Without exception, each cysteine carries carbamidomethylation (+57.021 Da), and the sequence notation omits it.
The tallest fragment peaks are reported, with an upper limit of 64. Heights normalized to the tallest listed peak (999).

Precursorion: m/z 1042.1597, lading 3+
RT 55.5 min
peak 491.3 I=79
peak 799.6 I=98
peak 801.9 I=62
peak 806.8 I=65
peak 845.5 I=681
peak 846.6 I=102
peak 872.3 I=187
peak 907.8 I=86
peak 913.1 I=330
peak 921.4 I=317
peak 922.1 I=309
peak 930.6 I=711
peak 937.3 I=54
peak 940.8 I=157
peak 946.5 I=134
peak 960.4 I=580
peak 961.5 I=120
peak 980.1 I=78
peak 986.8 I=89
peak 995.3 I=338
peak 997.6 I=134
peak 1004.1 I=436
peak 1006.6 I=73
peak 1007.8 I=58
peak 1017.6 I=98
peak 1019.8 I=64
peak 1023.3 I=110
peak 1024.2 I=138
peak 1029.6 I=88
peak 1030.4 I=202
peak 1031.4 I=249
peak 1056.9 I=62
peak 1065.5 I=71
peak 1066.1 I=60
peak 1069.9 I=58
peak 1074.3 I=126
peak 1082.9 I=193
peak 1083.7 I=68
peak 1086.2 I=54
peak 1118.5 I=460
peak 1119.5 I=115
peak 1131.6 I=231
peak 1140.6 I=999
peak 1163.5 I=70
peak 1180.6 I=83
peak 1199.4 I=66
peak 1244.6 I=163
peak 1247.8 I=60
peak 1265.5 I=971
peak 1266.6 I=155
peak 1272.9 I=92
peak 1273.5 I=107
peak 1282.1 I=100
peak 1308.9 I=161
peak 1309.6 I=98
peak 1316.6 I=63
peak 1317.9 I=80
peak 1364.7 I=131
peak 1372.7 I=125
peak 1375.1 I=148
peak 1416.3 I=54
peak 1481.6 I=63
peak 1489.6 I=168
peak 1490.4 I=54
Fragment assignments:
  491.3 y4
  845.5 y7
  960.4 y8
  1031.4 y9
  1118.5 y10
  1265.5 y11
  1364.7 y12
  940.8 y17²⁺
  997.6 y18²⁺
  1163.5 y21²⁺
  946.5 b8
  1017.6 b9
  1131.6 b10
  1244.6 b11
  1372.7 b12
  801.9 b14²⁺
  930.6 b17²⁺
  1004.1 b18²⁺
  1082.9 b20²⁺
  1140.6 b21²⁺
  1282.1 b23²⁺
  1375.1 b25²⁺
  1489.6 b27²⁺
  921.4 b17-H2O²⁺
  995.3 b18-H2O²⁺
  846.6 y7 M+1
  961.5 y8 M+1
  1119.5 y10 M+1
  1266.6 y11 M+1
Peptide: VTHINYAFANIQDDGTVFSADPWADTQK (99%)
Chemical formula: C140H202N36O46 | Calculated monoisotopic mass: 3123.4574 Da | Bonds covered: 17 of 27 | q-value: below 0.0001

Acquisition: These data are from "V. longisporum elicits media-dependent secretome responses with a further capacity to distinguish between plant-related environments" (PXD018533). Source organism: Verticillium longisporum. Recorded for this sample: strain: Vl43; material: culture supernatant (exoproteome); medium: simulated xylem medium; time: 4 days in test medium after 4 days pre-culture. The protease here was trypsin. Spectra were recorded on LTQ Orbitrap Velos using CID fragmentation. Fragment m/z values are accurate only to about 0.5.